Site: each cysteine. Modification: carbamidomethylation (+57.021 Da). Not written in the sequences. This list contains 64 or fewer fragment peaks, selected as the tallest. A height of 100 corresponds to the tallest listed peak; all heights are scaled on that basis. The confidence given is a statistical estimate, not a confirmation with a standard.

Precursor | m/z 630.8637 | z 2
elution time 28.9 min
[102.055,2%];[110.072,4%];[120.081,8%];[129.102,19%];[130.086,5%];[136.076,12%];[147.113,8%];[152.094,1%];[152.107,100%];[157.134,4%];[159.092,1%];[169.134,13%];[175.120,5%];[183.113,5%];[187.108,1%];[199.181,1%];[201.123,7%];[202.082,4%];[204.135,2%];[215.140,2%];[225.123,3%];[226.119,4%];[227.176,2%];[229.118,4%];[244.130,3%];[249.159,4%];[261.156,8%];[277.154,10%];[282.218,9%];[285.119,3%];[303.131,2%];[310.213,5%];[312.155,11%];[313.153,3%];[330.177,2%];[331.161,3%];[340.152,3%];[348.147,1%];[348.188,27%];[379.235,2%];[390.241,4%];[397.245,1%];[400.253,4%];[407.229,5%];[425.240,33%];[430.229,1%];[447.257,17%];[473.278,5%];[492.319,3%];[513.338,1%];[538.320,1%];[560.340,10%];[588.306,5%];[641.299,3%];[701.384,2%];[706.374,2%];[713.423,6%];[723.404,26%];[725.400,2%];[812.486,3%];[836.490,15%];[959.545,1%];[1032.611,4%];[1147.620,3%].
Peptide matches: {"LDK[+68.0262]LYIVSNK": "near certain, 99%"}
Formula: C59H97N13O17
Calculated mass: 1259.7125 Da
Error: +0.2 ppm
Explained intensity: 57%
Backbone bonds with an ion: 8 of 9
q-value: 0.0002
Peak identities: 129.102: y1-H2O, 130.086: y1-NH3, 136.076: imm Y, 147.113: y1, 187.108: VS internal, 201.123: a2, 202.082: SN internal, 229.118: b2, 244.130: y2-NH3, 249.159: LY-CO internal, 261.156: y2, 277.154: LY internal, 282.218: K[+68.0262]L-CO internal, 310.213: K[+68.0262]L internal, 312.155: DK[+68.0262] internal, 330.177: y3-H2O, 331.161: y3-NH3, 348.188: y3, 390.241: LYI internal, 397.245: a3, 407.229: b3-H2O, 425.240: b3, 430.229: y4-NH3, 447.257: y4, 473.278: K[+68.0262]LY internal, 538.320: b4, 560.340: y5, 588.306: DK[+68.0262]LY internal, 701.384: b5, 706.374: y6-NH3, 723.404: y6, 836.490: y7, 1032.611: y8

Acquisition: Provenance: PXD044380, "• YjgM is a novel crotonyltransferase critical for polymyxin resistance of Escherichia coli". The material is from Escherichia coli. Sample conditions: material: whole-cell protein; genotype: wild type; extract: crotonyl-lysine peptide enrichment. Digest: trypsin. Mass spectrometer: Q Exactive. Fragmentation method: HCD.